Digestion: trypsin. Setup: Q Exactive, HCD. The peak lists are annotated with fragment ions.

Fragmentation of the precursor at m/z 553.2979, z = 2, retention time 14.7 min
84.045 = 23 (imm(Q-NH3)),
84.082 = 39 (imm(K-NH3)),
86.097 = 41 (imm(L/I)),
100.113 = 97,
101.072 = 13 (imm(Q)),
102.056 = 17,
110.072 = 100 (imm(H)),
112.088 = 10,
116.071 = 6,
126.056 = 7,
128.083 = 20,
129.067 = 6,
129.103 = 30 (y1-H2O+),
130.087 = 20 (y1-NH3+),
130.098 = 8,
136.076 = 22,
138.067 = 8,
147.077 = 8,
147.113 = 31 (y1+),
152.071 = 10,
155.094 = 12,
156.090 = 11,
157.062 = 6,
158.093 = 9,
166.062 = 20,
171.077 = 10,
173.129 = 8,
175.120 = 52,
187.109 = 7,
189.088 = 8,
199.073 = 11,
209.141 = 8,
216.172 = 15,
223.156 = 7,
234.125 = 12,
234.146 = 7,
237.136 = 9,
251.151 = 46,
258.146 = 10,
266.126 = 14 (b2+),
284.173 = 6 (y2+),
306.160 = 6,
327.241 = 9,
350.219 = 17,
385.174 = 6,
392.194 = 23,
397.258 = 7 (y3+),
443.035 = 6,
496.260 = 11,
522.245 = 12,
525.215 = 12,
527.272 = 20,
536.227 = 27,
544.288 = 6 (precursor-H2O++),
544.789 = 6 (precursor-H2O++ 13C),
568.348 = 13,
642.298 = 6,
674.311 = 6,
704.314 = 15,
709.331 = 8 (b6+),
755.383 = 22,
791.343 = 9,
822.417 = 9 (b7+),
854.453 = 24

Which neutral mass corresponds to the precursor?
1104.581 Da, from (m/z − 1.00728) × 2.

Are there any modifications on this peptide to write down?
No modifications to list.

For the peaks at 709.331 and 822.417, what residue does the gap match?
Peak-to-peak difference 113.086; matches leucine or isoleucine (L/I), residue mass 113.084.

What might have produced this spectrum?
  HQQLSDLHK: 0.95

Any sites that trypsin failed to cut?
Zero.

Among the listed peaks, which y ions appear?
y1, y2 and y3.

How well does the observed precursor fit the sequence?
The mass error is +12.3 ppm, as the calculated m/z is 553.2911.